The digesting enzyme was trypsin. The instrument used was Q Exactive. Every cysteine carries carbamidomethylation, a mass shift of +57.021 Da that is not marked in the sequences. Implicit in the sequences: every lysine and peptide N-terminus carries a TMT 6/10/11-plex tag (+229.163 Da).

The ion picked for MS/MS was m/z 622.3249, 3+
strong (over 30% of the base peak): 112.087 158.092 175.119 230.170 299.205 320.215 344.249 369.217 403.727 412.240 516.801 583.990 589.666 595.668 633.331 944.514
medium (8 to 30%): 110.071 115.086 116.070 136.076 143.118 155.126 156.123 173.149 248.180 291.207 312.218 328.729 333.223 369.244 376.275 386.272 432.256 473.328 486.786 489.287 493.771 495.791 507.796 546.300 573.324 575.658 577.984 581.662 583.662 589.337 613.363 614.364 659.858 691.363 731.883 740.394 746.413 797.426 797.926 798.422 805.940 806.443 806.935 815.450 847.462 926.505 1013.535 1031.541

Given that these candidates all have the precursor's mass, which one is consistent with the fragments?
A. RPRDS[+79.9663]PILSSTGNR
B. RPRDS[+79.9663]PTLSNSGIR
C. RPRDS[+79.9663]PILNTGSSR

B fits best. b and y ion matches: 5 for A, 9 for B and 5 for C.

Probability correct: 99%
Explained peaks:
y1 175.119
y9 944.514
p-H3PO4 3+ 589.666
intact tag 230.170
b5-H3PO4 2+ 412.240
y6 633.331
immonium R-NH3 112.087
b3 2+ 320.215
y1-NH3 158.092
b4-NH3 2+ 369.217
y7 746.413
y10-H3PO4 1013.535
b1 386.272
y5 546.300
b12-H3PO4 2+ 740.394
y13-H3PO4 2+ 691.363
y8 847.462
y4 432.256
y9-H2O 926.505